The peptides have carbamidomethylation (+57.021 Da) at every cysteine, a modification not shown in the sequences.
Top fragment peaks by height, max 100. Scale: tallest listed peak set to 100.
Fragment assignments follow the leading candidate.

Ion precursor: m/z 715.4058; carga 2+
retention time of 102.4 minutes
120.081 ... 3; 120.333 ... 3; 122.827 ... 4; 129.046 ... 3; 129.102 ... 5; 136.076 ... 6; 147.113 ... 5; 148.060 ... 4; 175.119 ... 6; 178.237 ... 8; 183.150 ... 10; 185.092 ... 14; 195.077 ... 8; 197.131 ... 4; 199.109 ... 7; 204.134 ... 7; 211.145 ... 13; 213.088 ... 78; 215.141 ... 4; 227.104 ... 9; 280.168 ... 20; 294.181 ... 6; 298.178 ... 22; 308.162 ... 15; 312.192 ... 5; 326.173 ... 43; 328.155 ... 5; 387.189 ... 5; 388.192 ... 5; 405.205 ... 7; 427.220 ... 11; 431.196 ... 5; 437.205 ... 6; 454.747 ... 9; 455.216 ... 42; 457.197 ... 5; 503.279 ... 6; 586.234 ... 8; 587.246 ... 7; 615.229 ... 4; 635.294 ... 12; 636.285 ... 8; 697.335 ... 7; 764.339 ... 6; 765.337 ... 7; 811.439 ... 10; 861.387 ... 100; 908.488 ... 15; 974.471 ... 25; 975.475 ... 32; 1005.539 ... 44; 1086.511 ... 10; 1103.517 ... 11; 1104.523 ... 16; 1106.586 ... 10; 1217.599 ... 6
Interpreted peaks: y11 (1005.539), y10 (908.488), b2 (211.145), y12 (1106.586), y9 (811.439), a2 (183.150), y10++ (454.747), y2 (204.134), internal PIT-H2O (294.181), y11++ (503.279), internal PIT (312.192), y1 (147.113), y1-H2O (129.102)
Top candidate: LPITPPPGIAGPDGK [firm]
Formula: C66H108N16O19; Error: -0.4 ppm; Bonds covered: 7 of 14; Protein match: NADH dehydrogenase [ubiquinone] 1 alpha subcomplex subunit 7 (ndua-7, O02267); Position in protein: 33-47; Protein's organism: Caenorhabditis elegans; Neutral mass: 1428.797 Da

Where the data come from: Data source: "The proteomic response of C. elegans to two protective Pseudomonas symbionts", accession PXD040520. The sample was sourced from Caenorhabditis elegans. Conditions of this sample: material: whole body; genotype: wild type; treatment: Escherichia coli OP50 (control); time: 12 h post L4 (young adult); medium: peptone-free medium plates. Proteolytic enzyme: trypsin. Precursors were fragmented using HCD; instrument: Orbitrap Fusion Lumos.